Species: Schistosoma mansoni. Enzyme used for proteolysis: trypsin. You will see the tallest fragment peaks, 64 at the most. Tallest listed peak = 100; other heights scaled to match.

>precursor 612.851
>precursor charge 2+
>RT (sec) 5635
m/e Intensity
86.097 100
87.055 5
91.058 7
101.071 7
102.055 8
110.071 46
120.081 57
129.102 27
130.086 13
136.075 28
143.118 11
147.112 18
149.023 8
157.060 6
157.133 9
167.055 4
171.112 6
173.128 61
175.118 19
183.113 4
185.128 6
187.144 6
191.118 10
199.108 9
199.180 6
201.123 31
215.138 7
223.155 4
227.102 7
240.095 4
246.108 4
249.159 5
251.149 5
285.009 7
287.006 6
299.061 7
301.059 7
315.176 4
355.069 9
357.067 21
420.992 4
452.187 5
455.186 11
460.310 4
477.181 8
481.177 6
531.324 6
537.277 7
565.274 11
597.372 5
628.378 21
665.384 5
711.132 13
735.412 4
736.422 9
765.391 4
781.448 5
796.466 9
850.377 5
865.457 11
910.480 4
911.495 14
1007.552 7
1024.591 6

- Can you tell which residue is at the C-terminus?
  Lysine, i.e. K.

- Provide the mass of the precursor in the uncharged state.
  By the relation M = (m/z − 1.00728) × 2, M is 1223.687 Da.

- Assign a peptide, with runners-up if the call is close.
  SLLDGAAHLSLK
Estimated probability: 99%

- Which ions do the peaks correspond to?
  {"Imm-L/I": 86.097, "Imm-H": 110.071, "y1-H2O": 129.102, "y1-NH3": 130.086, "y1": 147.112, "a2": 173.128, "b2-H2O": 183.113, "b2": 201.123, "HL-CO internal": 223.155, "HL internal": 251.149, "y4": 460.310, "y5": 597.372, "b8": 765.391, "y8": 796.466, "y9": 911.495, "y10-NH3": 1007.552, "y10": 1024.591}

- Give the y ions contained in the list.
  y1, y4, y5, y8, y9 and y10.

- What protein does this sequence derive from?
  RRM domain-containing protein (A0A5K4F3L3), residues 109 to 120.